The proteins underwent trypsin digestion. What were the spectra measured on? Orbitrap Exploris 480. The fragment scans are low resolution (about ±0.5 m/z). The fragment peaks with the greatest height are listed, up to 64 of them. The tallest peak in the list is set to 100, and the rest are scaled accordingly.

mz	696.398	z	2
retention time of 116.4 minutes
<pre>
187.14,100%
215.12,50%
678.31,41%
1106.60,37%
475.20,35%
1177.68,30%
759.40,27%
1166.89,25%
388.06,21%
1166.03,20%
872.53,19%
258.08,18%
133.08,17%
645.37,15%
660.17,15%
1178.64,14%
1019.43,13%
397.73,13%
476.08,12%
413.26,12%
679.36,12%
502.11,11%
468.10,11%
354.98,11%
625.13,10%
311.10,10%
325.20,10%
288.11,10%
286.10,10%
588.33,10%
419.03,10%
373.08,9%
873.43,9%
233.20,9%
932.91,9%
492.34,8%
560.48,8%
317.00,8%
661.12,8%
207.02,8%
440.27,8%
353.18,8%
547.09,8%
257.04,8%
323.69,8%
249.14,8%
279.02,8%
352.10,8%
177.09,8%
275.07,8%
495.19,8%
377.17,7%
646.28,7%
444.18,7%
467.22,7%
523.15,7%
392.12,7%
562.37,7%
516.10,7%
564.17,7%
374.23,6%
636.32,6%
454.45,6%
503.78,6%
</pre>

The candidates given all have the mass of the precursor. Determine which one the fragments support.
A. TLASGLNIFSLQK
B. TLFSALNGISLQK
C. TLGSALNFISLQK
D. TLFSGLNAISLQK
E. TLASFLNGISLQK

E, TLASFLNGISLQK.

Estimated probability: 99%
Annotation: 187.14 is a2, 215.12 is b2, 258.08 is a3 or y2-NH3, 275.07 is y2, 286.10 is b3, 323.69 is y6 2+, 373.08 is b4, 475.20 is y4, 476.08 is y4 M+1, 492.34 is a5, 588.33 is y5, 645.37 is y6, 646.28 is y6 M+1, 759.40 is y7, 872.53 is y8, 873.43 is y8 M+1, 1019.43 is y9, 1106.60 is y10, 1177.68 is y11, 1178.64 is y11 M+1